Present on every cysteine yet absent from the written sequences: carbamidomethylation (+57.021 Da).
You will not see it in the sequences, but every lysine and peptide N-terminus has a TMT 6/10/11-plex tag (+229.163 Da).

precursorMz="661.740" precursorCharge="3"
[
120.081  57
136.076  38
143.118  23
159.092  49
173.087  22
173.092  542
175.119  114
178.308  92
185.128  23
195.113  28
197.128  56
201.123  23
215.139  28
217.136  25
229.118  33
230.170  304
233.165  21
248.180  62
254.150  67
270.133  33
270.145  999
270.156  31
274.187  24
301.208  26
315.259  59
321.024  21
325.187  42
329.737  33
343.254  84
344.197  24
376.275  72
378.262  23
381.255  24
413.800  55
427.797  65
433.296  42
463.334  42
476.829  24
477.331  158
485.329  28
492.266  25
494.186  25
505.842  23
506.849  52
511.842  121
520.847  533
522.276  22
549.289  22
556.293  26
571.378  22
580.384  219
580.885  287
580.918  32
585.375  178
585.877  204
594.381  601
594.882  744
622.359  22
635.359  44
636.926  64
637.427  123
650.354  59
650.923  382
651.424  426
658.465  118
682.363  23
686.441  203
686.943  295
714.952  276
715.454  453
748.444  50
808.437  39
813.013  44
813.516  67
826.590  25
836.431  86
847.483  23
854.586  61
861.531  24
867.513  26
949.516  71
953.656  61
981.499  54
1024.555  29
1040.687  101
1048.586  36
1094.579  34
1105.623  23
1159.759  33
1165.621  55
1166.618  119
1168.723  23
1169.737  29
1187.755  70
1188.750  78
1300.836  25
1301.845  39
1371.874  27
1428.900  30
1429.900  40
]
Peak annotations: 270.145: y3; 594.882: b7 2+ M+1; 594.381: b7 2+; 173.092: y2; 520.847: b6 2+; 715.454: b10 2+ M+1; 651.424: b8 2+ M+1; 650.923: b8 2+; 230.170: cleaved tag; 686.943: b9 2+ M+1; 714.952: b10 2+; 585.877: b7-H2O 2+ M+1; 686.441: b9 2+; 585.375: b7-H2O 2+; 477.331: b5 2+; 511.842: b6-H2O 2+; 658.465: b2; 1040.687: b6; 1188.750: b7 M+1; 1187.755: b7; 813.516: b12-H2O 2+ M+1; 427.797: b4 2+; 953.656: b5; 854.586: b4; 120.081: Imm-F; 197.128: internal PV; 813.013: b12-H2O 2+; 1429.900: b10 M+1; 1301.845: b8 M+1; 1159.759: a7; 329.737: b2 2+; 1428.900: b10; 1169.737: b7-H2O; 215.139: internal IT; 195.113: internal PP; 1371.874: b9; 301.208: b1; 1300.836: b8; 826.590: a4; 185.128: internal IA; 378.262: b3 2+
Proposed sequence: AKPVVSFIAGITAPPG
How sure: 99%
Lower-ranked matches: nothing close
Modifications: only the fixed ones
Chemical formula: C88[13C]8H157N19[15N]2O23
Calculated mass: 1982.1970 Da
Bonds covered: 12 of 15
From protein: Succinate--CoA ligase [ADP/GDP-forming] subunit alpha, mitochondrial (Suclg1, Q9WUM5)
Taxon: Mus musculus
Neutral mass: 1982.198 Da
Termini: one end was not made by the enzyme
Order taken from the database: I11-A13, P15-G16

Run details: In terms of species, the sample is from Mus musculus. The proteins had been digested by trypsin. Fragmentation: HCD; instrument: Orbitrap Fusion Lumos.